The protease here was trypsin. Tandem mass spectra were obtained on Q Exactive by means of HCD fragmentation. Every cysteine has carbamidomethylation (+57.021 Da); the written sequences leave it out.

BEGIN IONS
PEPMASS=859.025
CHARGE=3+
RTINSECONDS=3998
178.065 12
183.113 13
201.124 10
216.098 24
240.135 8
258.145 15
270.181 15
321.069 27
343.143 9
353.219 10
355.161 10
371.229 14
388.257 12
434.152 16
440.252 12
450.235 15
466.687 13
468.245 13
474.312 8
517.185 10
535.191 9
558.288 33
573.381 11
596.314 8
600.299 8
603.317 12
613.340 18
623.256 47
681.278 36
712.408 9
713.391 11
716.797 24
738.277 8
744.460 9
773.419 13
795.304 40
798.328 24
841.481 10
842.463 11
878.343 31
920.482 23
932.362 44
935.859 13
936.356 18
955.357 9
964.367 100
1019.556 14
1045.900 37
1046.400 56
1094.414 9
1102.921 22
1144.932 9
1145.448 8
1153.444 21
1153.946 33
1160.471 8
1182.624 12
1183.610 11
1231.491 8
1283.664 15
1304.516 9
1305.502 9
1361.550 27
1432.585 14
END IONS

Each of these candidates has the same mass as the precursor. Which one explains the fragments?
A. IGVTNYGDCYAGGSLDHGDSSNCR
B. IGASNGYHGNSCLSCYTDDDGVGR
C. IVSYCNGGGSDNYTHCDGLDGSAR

It's A: IGVTNYGDCYAGGSLDHGDSSNCR.

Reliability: 99%
Ion assignments:
964.367,y18^2+
1046.400,y19^2+ isotope
623.256,y5
932.362,y8
795.304,y7
1045.900,y19^2+
681.278,y13^2+
1153.946,y21^2+ isotope
878.343,y16^2+
1361.550,y13
216.098,int. TN
716.797,y14^2+
798.328,y15^2+
1102.921,y20^2+
1153.444,y21^2+
936.356,y17^2+ isotope
258.145,int. GVT
270.181,b3
1432.585,y14
371.229,b4
935.859,y17^2+
468.245,b5-NH3
183.113,int. VT-H2O
466.687,y8^2+
353.219,b4-H2O
201.124,int. VT
1094.414,y20-NH3^2+
1304.516,y12
955.357,y18-H2O^2+
1144.932,y21-NH3^2+
738.277,y6
1231.491,y23^2+
1160.471,y10
240.135,int. GVT-H2O